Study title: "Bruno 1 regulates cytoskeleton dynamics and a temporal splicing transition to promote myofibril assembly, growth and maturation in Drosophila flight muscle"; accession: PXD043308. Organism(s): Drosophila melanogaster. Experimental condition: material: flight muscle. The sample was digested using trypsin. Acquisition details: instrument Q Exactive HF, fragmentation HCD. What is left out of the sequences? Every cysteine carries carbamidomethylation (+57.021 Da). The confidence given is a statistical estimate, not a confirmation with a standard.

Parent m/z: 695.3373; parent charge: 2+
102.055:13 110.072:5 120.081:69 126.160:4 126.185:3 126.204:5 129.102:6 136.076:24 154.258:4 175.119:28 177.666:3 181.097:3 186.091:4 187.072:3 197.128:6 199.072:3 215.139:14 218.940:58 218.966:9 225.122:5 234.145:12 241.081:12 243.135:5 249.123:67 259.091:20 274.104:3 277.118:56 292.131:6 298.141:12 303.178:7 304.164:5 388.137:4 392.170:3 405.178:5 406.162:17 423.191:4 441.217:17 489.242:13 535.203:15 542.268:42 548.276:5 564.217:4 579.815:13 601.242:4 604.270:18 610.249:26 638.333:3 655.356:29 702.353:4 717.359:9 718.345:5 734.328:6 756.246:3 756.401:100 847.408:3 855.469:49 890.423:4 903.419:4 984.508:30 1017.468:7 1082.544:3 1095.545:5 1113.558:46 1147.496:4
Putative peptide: FEEEVTITHER
Posterior probability: 0.99
Molecular formula: C60H92N16O22 | Intensity explained: 67% | Bonds covered: 9 of 10 | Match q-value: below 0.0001 | Measured neutral mass: 1388.660 Da | Residues whose order the peaks leave open: F1-E2
Marked peaks:
102.055 13 imm. E
110.072 5 imm. H
120.081 69 imm. F
126.160 4 ?
126.185 3 ?
126.204 5 ?
129.102 6 ?
136.076 24 ?
154.258 4 ?
175.119 28 y1
177.666 3 ?
181.097 3 ?
186.091 4 ?
187.072 3 ?
197.128 6 internal-TI-H2O
199.072 3 ?
215.139 14 internal-TI
218.940 58 ?
218.966 9 ?
225.122 5 ?
234.145 12 ?
241.081 12 internal-EE-H2O
243.135 5 ?
249.123 67 a2
259.091 20 internal-EE
274.104 3 ?
277.118 56 b2
292.131 6 ?
298.141 12 ?
303.178 7 ?
304.164 5 y2
388.137 4 internal-EEE
392.170 3 ?
405.178 5 ?
406.162 17 b3
423.191 4 ?
441.217 17 y3
489.242 13 ?
535.203 15 b4
542.268 42 y4
548.276 5 y9-H2O++
564.217 4 ?
579.815 13 ?
601.242 4 ?
604.270 18 ?
610.249 26 ?
638.333 3 y5-NH3
655.356 29 y5
702.353 4 ?
717.359 9 ?
718.345 5 ?
734.328 6 ?
756.246 3 ?
756.401 100 y6
847.408 3 ?
855.469 49 y7
890.423 4 ?
903.419 4 ?
984.508 30 y8
1017.468 7 ?
1082.544 3 ?
1095.545 5 y9-H2O
1113.558 46 y9
1147.496 4 ?